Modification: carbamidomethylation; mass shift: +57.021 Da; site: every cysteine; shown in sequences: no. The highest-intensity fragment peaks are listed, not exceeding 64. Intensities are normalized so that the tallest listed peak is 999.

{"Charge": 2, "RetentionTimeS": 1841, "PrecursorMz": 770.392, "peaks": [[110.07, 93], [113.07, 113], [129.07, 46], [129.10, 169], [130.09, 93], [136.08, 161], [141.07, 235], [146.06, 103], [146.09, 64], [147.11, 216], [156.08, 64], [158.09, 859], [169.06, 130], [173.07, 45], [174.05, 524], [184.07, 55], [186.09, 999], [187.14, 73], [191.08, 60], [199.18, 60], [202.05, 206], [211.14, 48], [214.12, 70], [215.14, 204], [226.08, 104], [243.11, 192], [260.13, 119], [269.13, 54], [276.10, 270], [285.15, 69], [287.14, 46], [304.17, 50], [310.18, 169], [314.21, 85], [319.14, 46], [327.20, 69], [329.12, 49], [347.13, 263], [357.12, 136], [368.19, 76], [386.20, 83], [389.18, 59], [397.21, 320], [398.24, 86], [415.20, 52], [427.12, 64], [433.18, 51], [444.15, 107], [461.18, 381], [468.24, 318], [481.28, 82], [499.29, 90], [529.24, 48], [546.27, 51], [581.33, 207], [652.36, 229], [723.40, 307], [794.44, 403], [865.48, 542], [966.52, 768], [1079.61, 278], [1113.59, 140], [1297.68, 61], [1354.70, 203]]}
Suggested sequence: NAGW[Dioxidation]LTAAAALASYK
ID confidence: strong
Not ruled out: none close
Molecular formula: C69H106N18O22
Theoretical neutral mass: 1538.7729 Da
Bonds covered: 13 of 14
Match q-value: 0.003
From protein: Pyrophosphate--fructose 6-phosphate 1-phosphotransferase (pfp, A3DCA6)
Location: 192-206
Taxon: Acetivibrio thermocellus
Precursor neutral mass: 1538.769 Da
Residues whose order the peaks leave open: N1-A2
Explained peaks: int(AG) at 129.07, y1-H2O at 129.10, y1-NH3 at 130.09, imm Y at 136.08, y1 at 147.11, a2 at 158.09, b2-NH3 at 169.06, b2 at 186.09, int(LT-CO) at 187.14, int(AAA) at 214.12, int(LT) at 215.14, b3-NH3 at 226.08, b3 at 243.11, int(GW[Dioxidation]) at 276.10, int(AAAA) at 285.15, y2 at 310.18, int(AAAL) at 327.20, int(AGW[Dioxidation]) at 347.13, int(GW[Dioxidation]L) at 389.18, y3 at 397.21, a4 at 433.18, b4-NH3 at 444.15, b4 at 461.18, y4 at 468.24, y5 at 581.33, y6 at 652.36, y7 at 723.40, y8 at 794.44, y9 at 865.48, y10 at 966.52, y11 at 1079.61, y12 at 1297.68, y13 at 1354.70

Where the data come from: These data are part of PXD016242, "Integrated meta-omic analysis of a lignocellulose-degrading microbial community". Sample details: organism: SEM1b microbial consortium (Ruminiclostridium thermocellum, Coprothermobacter proteolyticus, Methanothermobacter thermautotrophicus and others); material: cells from culture; medium: spruce cellulose medium; time: 18 h. The protease here was trypsin. Instrument and fragmentation method: Q Exactive, HCD.